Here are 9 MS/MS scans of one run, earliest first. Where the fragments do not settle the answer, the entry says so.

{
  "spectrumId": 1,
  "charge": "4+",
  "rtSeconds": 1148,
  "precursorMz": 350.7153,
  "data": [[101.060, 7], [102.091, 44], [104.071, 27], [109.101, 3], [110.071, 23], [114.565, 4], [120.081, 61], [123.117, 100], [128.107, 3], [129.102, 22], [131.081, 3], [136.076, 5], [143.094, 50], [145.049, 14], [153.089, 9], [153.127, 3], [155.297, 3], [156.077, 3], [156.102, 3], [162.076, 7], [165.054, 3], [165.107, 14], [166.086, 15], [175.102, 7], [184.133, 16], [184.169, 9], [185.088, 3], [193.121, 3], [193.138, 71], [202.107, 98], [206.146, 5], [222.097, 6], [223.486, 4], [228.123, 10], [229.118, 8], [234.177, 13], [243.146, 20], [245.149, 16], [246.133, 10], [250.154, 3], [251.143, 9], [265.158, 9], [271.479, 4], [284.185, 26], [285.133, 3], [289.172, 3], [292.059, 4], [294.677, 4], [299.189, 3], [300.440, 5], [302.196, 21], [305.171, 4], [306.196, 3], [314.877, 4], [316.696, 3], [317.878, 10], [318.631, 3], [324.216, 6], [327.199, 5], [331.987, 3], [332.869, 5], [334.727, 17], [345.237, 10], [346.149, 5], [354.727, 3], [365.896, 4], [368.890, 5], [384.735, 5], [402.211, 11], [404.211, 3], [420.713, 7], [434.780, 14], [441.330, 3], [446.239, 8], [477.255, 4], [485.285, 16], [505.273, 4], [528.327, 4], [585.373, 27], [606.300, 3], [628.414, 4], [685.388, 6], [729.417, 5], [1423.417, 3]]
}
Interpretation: unassigned

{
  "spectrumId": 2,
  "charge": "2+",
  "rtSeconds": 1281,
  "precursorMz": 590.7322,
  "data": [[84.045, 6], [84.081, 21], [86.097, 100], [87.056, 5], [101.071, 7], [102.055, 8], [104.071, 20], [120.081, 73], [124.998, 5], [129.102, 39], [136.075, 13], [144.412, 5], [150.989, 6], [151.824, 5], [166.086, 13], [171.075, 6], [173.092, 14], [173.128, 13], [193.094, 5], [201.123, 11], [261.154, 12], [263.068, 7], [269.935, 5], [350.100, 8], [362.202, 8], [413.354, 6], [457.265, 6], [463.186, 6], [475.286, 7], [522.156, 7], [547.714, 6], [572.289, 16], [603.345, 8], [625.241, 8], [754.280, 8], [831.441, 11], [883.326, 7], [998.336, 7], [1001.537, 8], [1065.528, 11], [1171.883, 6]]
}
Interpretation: unassigned

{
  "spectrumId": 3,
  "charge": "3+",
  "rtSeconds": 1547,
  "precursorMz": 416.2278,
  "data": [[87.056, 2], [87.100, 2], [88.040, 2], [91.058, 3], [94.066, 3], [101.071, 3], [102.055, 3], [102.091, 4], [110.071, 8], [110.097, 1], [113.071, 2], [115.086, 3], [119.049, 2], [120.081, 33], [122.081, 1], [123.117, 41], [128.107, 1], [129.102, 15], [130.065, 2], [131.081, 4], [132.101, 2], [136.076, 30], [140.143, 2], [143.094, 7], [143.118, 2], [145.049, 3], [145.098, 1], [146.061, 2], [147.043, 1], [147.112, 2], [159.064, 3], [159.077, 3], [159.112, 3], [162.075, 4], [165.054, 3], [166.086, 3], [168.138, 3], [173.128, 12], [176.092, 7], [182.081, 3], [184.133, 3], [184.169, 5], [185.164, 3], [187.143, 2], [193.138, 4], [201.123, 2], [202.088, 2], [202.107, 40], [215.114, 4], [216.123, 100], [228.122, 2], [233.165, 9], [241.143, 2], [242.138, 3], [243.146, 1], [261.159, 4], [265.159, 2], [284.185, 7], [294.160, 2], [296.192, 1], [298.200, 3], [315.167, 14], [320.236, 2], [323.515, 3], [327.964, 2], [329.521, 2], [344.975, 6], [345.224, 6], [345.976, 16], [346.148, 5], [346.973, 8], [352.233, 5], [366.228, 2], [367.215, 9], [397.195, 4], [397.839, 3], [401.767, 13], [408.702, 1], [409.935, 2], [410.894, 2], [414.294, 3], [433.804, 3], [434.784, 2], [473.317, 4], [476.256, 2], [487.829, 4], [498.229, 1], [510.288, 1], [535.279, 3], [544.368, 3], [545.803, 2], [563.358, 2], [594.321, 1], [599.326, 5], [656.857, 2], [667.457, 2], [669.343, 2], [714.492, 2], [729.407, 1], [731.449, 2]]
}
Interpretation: unidentified

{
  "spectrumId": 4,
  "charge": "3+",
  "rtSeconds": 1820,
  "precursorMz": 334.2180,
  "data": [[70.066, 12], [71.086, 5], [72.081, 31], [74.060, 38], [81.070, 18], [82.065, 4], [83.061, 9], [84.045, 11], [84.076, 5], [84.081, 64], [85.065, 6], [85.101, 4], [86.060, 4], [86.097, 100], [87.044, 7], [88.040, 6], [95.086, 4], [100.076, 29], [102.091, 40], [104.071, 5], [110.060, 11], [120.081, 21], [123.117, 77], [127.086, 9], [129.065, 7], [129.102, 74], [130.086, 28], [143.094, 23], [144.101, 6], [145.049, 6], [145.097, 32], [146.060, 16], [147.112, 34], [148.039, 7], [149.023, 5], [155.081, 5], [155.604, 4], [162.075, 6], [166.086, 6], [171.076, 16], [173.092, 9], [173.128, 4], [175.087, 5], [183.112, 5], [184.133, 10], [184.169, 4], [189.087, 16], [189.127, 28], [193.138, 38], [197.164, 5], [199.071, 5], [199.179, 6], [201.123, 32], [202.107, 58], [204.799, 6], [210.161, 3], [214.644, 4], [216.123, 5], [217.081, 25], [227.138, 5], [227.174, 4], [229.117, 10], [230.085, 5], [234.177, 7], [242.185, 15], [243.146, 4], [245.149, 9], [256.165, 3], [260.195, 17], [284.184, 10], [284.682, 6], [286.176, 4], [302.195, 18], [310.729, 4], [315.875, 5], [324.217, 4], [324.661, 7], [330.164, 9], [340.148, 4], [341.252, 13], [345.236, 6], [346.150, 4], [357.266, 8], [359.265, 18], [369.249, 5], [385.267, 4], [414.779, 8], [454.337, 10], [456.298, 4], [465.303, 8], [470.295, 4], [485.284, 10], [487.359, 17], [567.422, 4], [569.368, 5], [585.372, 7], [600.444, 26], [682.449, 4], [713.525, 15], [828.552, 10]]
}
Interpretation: ATDLLKVLK
Confidence in the match: very high
Also possible: none found
Marked peaks: 147.112 y1; 74.060 y1++; 260.195 y2; 359.265 y3; 487.359 y4; 600.444 y5; 713.525 y6; 357.266 y6++; 828.552 y7; 414.779 y7++; 465.303 y8++; 173.092 b2; 129.102 y1-H2O; 130.086 y1-NH3; 242.185 y2-H2O; 341.252 y3-H2O; 456.298 y8-H2O++; 155.081 b2-H2O; 145.097 a2; 330.164 internal TDL; 454.337 internal LLKV; 470.295 internal DLLK; 72.081 imm. V; 84.081 imm. K-NH3; 86.097 imm. L/I; 88.040 imm. D

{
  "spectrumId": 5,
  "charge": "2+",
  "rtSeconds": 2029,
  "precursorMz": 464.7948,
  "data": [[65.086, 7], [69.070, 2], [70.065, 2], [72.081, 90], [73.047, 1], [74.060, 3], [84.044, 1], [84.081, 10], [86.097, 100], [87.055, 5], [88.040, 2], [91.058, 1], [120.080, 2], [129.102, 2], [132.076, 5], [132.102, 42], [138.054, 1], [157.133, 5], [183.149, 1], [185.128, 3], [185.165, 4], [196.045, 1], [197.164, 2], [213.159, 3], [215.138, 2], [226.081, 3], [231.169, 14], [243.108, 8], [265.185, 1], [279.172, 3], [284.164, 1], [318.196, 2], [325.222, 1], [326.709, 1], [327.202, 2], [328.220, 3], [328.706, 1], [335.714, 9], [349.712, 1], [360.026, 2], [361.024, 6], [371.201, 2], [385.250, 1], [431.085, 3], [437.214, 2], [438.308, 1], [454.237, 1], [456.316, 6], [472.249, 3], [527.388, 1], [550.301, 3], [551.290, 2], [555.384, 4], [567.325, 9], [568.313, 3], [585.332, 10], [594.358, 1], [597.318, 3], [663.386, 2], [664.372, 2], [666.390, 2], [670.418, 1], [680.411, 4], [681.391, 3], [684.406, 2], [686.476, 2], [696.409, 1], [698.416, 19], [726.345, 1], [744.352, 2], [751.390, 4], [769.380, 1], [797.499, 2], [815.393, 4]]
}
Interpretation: NQKTILVL
Confidence in the match: high
Also possible: none found
Marked peaks: 132.102 y1; 231.169 y2; 686.476 y6; 243.108 b2; 371.201 b3; 472.249 b4; 585.332 b5; 698.416 b6; 349.712 b6++; 213.159 y2-H2O; 226.081 b2-NH3; 454.237 b4-H2O; 567.325 b5-H2O; 284.164 b5-H2O++; 680.411 b6-H2O; 681.391 b6-NH3; 87.055 a1; 670.418 a6; 215.138 internal TI; 328.220 internal TIL; 456.316 internal KTIL; 72.081 imm. V; 74.060 imm. T; 84.044 imm. Q-NH3; 84.081 imm. K-NH3; 86.097 imm. L/I

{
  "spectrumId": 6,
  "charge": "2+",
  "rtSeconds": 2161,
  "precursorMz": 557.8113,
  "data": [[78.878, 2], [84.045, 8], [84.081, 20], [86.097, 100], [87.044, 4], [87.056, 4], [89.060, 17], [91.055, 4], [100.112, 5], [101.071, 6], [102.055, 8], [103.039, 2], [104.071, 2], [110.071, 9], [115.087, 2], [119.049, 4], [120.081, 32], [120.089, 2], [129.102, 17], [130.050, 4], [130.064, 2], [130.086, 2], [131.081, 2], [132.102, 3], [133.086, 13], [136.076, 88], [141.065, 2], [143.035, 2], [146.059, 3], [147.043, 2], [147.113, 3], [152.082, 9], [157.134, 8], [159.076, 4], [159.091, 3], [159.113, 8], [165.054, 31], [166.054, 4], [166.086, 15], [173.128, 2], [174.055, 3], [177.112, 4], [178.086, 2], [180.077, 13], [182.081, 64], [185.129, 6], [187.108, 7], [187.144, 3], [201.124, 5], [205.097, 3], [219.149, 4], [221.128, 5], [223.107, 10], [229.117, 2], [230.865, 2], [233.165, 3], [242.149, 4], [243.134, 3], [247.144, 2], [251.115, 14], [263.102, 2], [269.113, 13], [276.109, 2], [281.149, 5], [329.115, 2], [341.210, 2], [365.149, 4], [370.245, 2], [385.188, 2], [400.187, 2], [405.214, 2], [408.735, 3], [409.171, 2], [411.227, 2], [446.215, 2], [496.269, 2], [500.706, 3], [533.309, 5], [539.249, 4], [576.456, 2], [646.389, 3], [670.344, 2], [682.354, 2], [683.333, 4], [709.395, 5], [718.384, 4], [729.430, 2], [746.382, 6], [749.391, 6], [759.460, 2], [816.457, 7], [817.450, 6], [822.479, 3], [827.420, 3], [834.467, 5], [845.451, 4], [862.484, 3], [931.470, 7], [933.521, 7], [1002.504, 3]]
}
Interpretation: KLQYLTSVY
Confidence in the match: high
Also possible: none found
Marked peaks: 182.081 y1; 281.149 y2; 370.245 b3; 533.309 b4; 646.389 b5; 834.467 b7; 729.430 b6-H2O; 816.457 b7-H2O; 817.450 b7-NH3; 408.735 b7-H2O++; 405.214 internal LQY; 84.045 imm. Q-NH3; 84.081 imm. K-NH3; 86.097 imm. L/I; 101.071 imm. Q; 136.076 imm. Y

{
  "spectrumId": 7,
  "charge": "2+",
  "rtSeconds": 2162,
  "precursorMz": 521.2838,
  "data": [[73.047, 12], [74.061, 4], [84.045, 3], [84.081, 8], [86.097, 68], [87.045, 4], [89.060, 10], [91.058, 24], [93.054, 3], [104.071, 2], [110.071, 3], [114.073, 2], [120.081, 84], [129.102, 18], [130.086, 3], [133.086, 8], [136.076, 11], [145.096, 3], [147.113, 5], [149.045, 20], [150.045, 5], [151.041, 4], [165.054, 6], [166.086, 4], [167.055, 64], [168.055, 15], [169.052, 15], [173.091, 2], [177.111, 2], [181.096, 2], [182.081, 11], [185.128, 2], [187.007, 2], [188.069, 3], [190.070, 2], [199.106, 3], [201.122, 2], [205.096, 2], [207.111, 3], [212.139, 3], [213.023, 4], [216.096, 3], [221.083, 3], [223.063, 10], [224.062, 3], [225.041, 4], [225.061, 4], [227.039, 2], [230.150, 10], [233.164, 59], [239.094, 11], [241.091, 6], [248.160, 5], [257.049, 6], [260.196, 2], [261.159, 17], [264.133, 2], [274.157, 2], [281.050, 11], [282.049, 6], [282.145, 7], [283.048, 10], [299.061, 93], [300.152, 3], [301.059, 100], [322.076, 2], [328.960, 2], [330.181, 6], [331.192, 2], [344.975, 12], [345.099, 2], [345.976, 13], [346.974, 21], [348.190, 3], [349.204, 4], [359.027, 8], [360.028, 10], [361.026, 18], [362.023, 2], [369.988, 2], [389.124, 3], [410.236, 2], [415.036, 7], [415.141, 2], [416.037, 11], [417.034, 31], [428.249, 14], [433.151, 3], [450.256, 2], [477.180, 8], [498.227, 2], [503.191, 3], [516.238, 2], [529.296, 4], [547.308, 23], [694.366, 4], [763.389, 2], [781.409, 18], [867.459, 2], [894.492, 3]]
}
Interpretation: FLSFPTTKT
Confidence in the match: very high
Also possible: none found
Marked peaks: 248.160 y2; 349.204 y3; 450.256 y4; 547.308 y5; 274.157 y5++; 694.366 y6; 781.409 y7; 894.492 y8; 261.159 b2; 348.190 b3; 230.150 y2-H2O; 331.192 y3-H2O; 529.296 y5-H2O; 763.389 y7-H2O; 330.181 b3-H2O; 233.164 a2; 282.145 internal PTT-H2O; 300.152 internal PTT; 428.249 internal PTTK; 74.061 imm. T; 84.081 imm. K-NH3; 86.097 imm. L/I; 120.081 imm. F

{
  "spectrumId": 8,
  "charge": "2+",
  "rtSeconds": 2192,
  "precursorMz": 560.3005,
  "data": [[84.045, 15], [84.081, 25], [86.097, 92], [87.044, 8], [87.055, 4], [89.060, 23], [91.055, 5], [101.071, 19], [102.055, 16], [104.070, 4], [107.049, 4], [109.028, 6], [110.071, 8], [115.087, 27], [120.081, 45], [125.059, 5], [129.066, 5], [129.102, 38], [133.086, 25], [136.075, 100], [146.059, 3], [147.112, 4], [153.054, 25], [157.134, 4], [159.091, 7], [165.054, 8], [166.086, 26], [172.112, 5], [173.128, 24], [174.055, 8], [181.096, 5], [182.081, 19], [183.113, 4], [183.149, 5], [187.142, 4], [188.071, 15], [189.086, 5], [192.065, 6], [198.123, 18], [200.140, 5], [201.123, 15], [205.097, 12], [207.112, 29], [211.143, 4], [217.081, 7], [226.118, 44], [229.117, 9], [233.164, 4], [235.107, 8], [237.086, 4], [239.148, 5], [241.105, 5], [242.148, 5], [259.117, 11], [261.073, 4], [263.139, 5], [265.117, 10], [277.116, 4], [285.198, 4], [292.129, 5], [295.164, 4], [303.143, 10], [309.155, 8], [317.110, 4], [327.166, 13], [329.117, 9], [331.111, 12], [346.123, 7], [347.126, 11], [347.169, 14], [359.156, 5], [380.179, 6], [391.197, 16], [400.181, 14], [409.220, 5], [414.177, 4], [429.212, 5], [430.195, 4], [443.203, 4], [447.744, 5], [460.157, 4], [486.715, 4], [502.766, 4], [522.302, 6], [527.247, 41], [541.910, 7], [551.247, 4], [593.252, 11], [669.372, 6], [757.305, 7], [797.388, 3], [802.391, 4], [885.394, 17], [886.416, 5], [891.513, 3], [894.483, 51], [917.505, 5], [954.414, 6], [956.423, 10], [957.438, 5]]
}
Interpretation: PQPQFISRF
Confidence in the match: moderate
Also possible: none found
Marked peaks: 166.086 y1; 409.220 y3; 522.302 y4; 669.372 y5; 894.483 y7; 447.744 y7++; 226.118 b2; 502.766 y8-H2O++; 198.123 a2; 84.045 imm. Q-NH3; 86.097 imm. L/I; 101.071 imm. Q; 120.081 imm. F

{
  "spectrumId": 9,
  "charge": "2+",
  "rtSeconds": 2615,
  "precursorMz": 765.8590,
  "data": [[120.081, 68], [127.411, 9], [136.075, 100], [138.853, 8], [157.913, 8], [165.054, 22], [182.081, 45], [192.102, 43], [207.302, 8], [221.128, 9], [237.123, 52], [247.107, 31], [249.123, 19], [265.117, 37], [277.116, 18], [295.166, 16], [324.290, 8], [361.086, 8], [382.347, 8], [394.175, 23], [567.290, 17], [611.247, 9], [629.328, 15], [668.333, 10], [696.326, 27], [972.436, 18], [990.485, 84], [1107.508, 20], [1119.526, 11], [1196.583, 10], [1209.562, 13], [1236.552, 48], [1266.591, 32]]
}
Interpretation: YTFEPRTPDELY
Confidence in the match: very high
Also possible: none found
Marked peaks: 182.081 y1; 295.166 y2; 990.485 y8; 1119.526 y9; 1266.591 y10; 265.117 b2; 1107.508 b9; 1236.552 b10; 247.107 b2-H2O; 394.175 b3-H2O; 237.123 a2; 221.128 internal TF-CO; 249.123 internal TF; 277.116 internal FE; 567.290 internal PRTPD; 696.326 internal PRTPDE; 120.081 imm. F; 136.075 imm. Y

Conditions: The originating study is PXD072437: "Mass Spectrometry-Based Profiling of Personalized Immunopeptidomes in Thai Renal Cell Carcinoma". Organism(s): Homo sapiens. Recorded for this sample: material: kidney tumour tissue; clinical group: renal cell carcinoma; extract: HLA class I immunopeptides (W6/32 immunoprecipitation); fraction: 4. Digestion: none; peptides measured without protease treatment. The instrument was Q Exactive HF.